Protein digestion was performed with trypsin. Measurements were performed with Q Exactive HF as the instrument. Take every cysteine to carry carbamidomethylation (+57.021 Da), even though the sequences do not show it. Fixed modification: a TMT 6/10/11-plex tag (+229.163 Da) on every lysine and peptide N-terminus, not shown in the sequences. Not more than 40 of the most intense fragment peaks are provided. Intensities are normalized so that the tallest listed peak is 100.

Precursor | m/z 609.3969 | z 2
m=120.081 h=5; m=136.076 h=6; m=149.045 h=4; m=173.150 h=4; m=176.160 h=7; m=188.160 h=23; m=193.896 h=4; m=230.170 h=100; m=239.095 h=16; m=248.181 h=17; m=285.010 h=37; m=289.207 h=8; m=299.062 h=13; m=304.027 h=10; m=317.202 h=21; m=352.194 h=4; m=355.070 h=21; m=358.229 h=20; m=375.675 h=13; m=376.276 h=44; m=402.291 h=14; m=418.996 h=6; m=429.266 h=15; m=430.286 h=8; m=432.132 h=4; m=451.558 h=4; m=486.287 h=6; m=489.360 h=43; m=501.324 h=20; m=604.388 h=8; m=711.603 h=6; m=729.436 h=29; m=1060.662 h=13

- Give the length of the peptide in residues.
  Residues: 7.

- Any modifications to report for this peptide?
  No.

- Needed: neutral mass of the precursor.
  Subtract 1.00728 from the m/z and multiply the result by 2: 1216.779 Da.

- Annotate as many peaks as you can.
  y1 +K 376.276 | y2 +L 489.360 | y3 +D 604.388 | b1 +S 317.202 | b2 +L 430.286 | b3 +A 501.324 | b5 +LD 729.436 | a1 289.207 | a2 402.291 | tag ion 230.170

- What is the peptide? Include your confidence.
  SLALDLK [98%]

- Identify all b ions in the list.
  b1, b2, b3 and b5.